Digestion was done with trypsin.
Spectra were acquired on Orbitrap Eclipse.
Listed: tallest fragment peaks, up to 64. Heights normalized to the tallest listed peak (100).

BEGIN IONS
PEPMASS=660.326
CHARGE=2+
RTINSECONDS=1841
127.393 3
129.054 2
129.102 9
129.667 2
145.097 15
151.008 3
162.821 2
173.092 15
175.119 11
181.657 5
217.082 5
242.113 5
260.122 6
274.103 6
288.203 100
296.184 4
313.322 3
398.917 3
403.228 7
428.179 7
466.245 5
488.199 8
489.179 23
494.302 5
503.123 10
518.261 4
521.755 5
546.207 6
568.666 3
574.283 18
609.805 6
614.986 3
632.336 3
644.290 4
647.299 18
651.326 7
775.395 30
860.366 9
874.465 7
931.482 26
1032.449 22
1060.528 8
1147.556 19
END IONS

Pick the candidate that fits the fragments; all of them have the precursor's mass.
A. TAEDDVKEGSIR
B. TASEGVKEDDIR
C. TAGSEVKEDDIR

The answer is B.

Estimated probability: 99%
Peak labels: 145.097 a2+, 173.092 b2+, 175.119 y1+, 217.082 internal SE, 242.113 b3-H2O+, 260.122 b3+, 274.103 internal SEG, 288.203 y2+, 403.228 y3+, 428.179 b5-H2O+, 466.245 y8++, 488.199 internal KEDD, 518.261 y4+, 521.755 y9-H2O++, 574.283 y10++, 609.805 y11++, 647.299 y5+, 651.326 prec-H2O++, 775.395 y6+, 874.465 y7+, 931.482 y8+, 1032.449 b10+, 1060.528 y9+, 1147.556 y10+